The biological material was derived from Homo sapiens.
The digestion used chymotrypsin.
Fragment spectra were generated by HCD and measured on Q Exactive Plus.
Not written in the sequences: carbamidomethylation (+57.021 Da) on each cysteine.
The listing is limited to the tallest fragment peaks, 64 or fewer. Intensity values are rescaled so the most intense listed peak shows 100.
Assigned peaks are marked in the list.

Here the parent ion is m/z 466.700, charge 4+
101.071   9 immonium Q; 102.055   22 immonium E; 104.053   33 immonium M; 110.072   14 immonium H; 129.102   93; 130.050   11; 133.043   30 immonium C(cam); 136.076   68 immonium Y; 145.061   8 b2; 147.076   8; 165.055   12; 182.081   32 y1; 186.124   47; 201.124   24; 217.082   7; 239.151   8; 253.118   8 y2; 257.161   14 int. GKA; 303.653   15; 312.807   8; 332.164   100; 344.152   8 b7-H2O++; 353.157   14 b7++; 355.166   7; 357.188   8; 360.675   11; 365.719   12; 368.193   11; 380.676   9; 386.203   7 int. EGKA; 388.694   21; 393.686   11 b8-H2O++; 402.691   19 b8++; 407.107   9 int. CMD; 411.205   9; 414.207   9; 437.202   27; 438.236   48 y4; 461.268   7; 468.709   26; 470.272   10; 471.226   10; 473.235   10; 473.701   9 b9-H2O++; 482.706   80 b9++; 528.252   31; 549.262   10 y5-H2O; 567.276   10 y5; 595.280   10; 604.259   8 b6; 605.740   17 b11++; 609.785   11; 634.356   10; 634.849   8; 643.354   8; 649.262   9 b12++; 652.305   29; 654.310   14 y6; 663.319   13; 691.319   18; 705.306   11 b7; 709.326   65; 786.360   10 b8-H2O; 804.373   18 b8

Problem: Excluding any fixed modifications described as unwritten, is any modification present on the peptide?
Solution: None to report.

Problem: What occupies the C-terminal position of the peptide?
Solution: Tyrosine, Y.

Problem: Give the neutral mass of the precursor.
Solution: Neutral mass = 4 × (m/z − 1.00728) = 1862.771 Da.

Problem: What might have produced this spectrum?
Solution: SGGQHHTVCMDSEGKAY (very strong)